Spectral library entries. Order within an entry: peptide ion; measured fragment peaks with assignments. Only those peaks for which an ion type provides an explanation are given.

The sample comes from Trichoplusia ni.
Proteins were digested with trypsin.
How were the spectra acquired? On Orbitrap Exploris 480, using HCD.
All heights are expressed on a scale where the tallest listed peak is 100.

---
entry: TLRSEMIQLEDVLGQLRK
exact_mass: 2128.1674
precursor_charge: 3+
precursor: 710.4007
mass: [129.102,130.086,147.113,242.150,357.735,358.161,407.268,416.222,480.252,486.221,536.794,544.358,587.316,601.377,714.463,718.356,803.446,813.530,831.438,928.556,959.497,1057.598,1170.685,1316.650,1415.712]
relInt: [35,17,21,12,14,13,9,13,28,10,12,9,19,100,85,77,21,35,83,53,74,53,31,43,10]
assignment: ["y1-H2O","y1-NH3","y1","internal IQ","y6^2+","internal LED","y7^2+","b7^2+","b8^2+","internal QLED","b9^2+","y4","b5","y5","y6","b6","a7","y7","b7","y8","b8","y9","y10","b11","b12"]
Confidence: probable, 90%

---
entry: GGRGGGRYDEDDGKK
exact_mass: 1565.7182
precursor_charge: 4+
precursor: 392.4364
mass: [129.102,129.594,130.086,136.076,147.113,166.618,186.124,224.131,271.151,292.808,299.661,332.229,387.933,388.184,430.197,438.706,447.255,503.227,551.738,560.741,562.283,609.252,618.255,646.769,859.382]
relInt: [52,5,14,10,20,54,12,15,5,7,14,23,10,4,6,100,15,38,5,41,5,6,24,4,4]
assignment: ["y1-H2O","y2-NH3^2+","y1-NH3","Y immonium","y1","y3^2+","internal GK","y4^2+","b3","b9^3+","b7^2+","y3","p-H2O^4+","p-NH3^4+","b9-NH3^2+","b9^2+","y4","b10^2+","b11-H2O^2+","b11^2+","y5","b12-H2O^2+","b12^2+","b13^2+","b9-NH3"]
Confidence: confident, 99%

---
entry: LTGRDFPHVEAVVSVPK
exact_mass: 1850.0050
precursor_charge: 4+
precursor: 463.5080
mass: [120.081,129.102,130.086,147.113,187.144,226.154,244.165,300.155,343.233,394.208,430.265,512.270,529.333,543.290,576.793,612.312,661.848,690.356,924.466]
relInt: [5,20,5,19,6,13,100,5,5,6,24,16,16,4,70,70,9,7,10]
assignment: ["F immonium","y1-H2O","y1-NH3","y1","a2","y2-H2O","y2","internal VEA","y3","b7^2+","y4","b9^2+","y5","b5","b10^2+","b11^2+","b12^2+","b6","b8"]
Confidence: confident, 99%